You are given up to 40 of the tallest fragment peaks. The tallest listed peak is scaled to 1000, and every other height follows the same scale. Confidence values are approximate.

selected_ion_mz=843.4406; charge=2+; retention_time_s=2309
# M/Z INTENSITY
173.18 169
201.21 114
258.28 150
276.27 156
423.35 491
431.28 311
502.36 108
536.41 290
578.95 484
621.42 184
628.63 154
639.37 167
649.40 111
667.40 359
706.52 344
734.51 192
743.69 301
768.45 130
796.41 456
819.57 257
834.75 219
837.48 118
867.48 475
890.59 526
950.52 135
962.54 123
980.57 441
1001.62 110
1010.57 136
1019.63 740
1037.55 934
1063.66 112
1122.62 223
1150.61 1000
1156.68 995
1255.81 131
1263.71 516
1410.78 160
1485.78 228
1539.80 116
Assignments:
y2	276.27
y3	423.35
y4	536.41
y6	706.52
y7	819.57
y8	890.59
y9	1019.63
y10	1156.68
y10^2	578.95
y11	1255.81
y11^2	628.63
y13	1485.78
y13^2	743.69
b2	201.21
b4	431.28
b6	667.40
b7	796.41
b8	867.48
b9	980.57
b10	1037.55
b11	1150.61
b12	1263.71
b13	1410.78
b14	1539.80
y2-18	258.28
y9-18	1001.62
y13-18^2	734.51
b9-18	962.54
a2	173.18
a5	502.36
a6	639.37
a7	768.45
a11	1122.62
y5 or b6-18	649.40
precursor-18^2	834.75
Peptide candidates:
* SIDDVHEALGIIFEK	99%
Theoretical neutral mass: 1684.8672 Da | Mass error: -0.3 ppm | Share of listed intensity explained: 94% | Backbone bonds with an ion: 12 of 14 | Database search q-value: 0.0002 | Residues the ladder does not order: S1-I2

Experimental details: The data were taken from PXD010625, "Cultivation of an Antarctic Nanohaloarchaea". Experimental condition: run type: fraction series; organism: Candidatus Nanohaloarchaeum antarcticus with Halorubrum lacusprofundi (enrichment co-culture); material: cells (whole cell protein extract); extract: SDS-PAGE gel slice, in-gel trypsin digest; fraction: gel slice below 52 kDa. Proteins were cut into peptides with trypsin. Data were collected on Orbitrap Fusion Lumos. The fragment scans are low resolution (about ±0.5 m/z).